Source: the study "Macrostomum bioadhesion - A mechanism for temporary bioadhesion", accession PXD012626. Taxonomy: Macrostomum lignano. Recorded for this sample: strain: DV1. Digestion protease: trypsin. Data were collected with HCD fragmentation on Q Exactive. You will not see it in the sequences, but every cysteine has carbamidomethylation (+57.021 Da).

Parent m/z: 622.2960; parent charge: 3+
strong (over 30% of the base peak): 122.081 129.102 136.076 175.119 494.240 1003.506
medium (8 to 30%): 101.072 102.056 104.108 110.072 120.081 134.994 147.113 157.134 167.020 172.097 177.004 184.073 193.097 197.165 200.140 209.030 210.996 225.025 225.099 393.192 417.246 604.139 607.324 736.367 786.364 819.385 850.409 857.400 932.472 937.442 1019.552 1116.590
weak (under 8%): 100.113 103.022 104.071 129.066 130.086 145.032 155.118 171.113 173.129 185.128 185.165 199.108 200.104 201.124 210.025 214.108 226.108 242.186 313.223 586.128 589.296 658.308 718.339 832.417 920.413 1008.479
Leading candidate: AKEEEAQAASNELTSMR (99%)
Chemical formula: C74H125N23O31S
Intensity explained: 24%
Bonds covered: 11 of 16
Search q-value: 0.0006
Precursor neutral mass: 1863.866 Da
Fragment annotation: 101.072 = Q immonium; 102.056 = E immonium; 175.119 = y1; 200.140 = b2; 393.192 = y3; 494.240 = y4; 607.324 = y5; 658.308 = b6; 736.367 = y6; 786.364 = b7; 850.409 = y7; 857.400 = b8; 920.413 = y8-NH3; 937.442 = y8; 1008.479 = y9
Probably mixed in: KLAITEGDLER, 2+, precursor 622.85. Ions: 242.186 = b2; 313.223 = b3; 417.246 = y3; 589.296 = y5; 718.339 = y6; 819.385 = y7; 932.472 = y8; 1003.506 = y9; 1116.590 = y10